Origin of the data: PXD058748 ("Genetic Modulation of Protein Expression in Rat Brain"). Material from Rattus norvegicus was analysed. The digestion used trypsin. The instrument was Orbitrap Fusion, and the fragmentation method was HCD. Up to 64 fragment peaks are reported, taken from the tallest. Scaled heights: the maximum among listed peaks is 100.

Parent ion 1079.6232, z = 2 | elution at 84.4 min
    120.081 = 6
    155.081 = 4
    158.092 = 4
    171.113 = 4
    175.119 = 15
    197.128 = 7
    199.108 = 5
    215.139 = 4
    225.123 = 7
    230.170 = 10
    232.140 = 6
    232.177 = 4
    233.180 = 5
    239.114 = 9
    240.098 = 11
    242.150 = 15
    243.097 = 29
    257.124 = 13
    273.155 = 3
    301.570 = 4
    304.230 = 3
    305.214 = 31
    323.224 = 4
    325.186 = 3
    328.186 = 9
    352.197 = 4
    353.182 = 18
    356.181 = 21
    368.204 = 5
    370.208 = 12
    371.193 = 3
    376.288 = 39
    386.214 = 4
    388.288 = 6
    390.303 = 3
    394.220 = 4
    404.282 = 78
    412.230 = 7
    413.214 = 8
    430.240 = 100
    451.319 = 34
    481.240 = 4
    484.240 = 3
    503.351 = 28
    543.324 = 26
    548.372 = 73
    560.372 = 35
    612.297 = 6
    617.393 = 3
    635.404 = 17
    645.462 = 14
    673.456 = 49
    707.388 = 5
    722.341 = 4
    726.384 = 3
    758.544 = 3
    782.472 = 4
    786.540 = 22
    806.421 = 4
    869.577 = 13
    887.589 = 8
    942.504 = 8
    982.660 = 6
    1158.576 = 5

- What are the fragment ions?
  404.282 b1
548.372 y2
673.456 b4
376.288 a1
560.372 b3
451.319 y1
305.214 tag ion
503.351 b2
786.540 b5
635.404 y3
645.462 a4
869.577 b6-18
887.589 b6
942.504 y5
197.128 internal-IT-18
982.660 b7-18
120.081 imm F
1158.576 y7
171.113 internal-GL
782.472 y4
215.139 internal-IT
758.544 a5
617.393 y3-18

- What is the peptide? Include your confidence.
  (tmtpro)-VVGLITITDC(cam)FSPK(tmtpro)
Est. probability: 99%

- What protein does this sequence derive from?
  Trafficking protein particle complex subunit 9 (Trappc9, E9PU02), residues 77 to 90 (not unique: other genes encoding it, 1).

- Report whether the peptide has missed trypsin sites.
  The peptide contains none.